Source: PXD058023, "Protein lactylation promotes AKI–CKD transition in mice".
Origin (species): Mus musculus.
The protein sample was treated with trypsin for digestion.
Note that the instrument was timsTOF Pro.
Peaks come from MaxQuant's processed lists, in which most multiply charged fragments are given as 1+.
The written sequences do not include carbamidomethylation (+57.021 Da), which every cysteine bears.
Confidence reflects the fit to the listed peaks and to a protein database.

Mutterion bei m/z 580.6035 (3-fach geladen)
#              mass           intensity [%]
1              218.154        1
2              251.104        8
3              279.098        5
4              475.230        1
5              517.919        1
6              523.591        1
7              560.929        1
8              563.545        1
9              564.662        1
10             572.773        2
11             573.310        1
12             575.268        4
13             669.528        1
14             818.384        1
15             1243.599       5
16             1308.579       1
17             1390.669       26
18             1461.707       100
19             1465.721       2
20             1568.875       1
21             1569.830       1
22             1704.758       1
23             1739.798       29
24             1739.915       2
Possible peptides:
1. DYAFVHMEK(+86.04)EADAK - 35%
2. none of these - 65%
Marked peaks: 572.773 -> y9++, 1243.599 -> y10, 1390.669 -> y11, 1461.707 -> y12, 279.098 -> b2, 251.104 -> a2, 1739.798 -> parent